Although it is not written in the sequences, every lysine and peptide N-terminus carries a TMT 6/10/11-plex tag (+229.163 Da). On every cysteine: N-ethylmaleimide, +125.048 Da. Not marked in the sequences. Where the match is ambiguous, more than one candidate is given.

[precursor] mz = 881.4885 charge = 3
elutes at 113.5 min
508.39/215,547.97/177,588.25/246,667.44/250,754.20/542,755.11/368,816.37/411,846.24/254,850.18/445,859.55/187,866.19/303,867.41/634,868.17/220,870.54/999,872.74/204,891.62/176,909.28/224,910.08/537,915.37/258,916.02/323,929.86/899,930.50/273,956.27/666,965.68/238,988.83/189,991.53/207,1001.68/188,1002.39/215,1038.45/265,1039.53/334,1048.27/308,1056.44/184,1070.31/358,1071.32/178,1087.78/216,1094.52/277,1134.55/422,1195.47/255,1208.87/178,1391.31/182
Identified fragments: 667.44 -> y3 +YQK, 909.28 -> y5 +T[Formyl]L, 1038.45 -> y6 +E, 1094.52 -> b8, 547.97 -> b8(2+), 867.41 -> b13(2+), 988.83 -> b15(2+) +T[Formyl]L, 1070.31 -> b16(2+) +Y, 1134.55 -> b17(2+) +Q, 588.25 -> y7(2+) or y13(3+)
Sequence: VNPCIGGVILFHET[Formyl]LYQK
Estimated confidence: 40%
Precursor neutral mass: 2641.444 Da

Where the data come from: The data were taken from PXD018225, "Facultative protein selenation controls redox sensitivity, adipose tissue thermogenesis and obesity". The biological source of the sample is Mus musculus. The proteins underwent trypsin digestion. The fragmentation method was CID, and the measurements were made on LTQ Orbitrap Velos. Fragments were measured at unit resolution, so match them within 0.5 m/z.